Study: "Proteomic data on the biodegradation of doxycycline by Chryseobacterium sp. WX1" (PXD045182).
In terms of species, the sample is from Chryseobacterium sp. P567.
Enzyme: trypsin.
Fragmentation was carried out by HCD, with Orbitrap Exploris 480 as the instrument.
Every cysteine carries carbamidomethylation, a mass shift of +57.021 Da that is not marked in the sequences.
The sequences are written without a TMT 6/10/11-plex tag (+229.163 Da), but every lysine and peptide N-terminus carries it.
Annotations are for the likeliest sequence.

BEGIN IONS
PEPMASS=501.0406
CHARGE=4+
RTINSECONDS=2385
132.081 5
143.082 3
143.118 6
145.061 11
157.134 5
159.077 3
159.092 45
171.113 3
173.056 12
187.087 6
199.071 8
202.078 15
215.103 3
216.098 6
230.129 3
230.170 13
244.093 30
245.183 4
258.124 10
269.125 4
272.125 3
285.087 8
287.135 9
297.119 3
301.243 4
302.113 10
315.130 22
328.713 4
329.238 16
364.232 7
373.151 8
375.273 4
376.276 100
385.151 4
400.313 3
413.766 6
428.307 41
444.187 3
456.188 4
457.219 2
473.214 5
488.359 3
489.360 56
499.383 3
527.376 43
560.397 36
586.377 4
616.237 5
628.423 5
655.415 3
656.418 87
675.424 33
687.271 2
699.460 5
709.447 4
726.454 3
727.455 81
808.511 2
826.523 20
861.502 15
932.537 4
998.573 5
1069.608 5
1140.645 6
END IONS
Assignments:
376.276  y1
489.360  y2
245.183  y2 2+
560.397  y3
675.424  y4
861.502  y5
932.537  y6
329.238  b1
428.307  b2
527.376  b3
656.418  b4
727.455  b5
826.523  b6
998.573  b8
1069.608  b9
1140.645  b10
709.447  b5-H2O
808.511  b6-H2O
301.243  a1
400.313  a2
499.383  a3
628.423  a4
699.460  a5
143.082  internal-AA
143.118  internal-AV-CO
145.061  internal-N[+0.9840]G-CO
171.113  internal-AV
173.056  internal-N[+0.9840]G
215.103  internal-VN[+0.9840]
230.129  internal-AW-CO
244.093  internal-N[+0.9840]GA
258.124  internal-AW
272.125  internal-VN[+0.9840]G
302.113  internal-WD
315.130  internal-N[+0.9840]GAA
373.151  internal-AWD
444.187  internal-AAWD
159.092  W immonium
230.170  cleaved tag
Candidate sequences:
- VVVEAVN[+0.9840]GAAWDALK [0.95]
Modified residues: deamidation on N7; Formula: C86[13C]8H151N19[15N]2O26; Calculated mass: 2000.1348 Da; Mass error: -0.8 ppm; Explained intensity: 85%; Backbone bonds with an ion: 13 of 14; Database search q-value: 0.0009; Measured neutral mass: 2000.133 Da; Order not fixed by the main ion series: N7-G8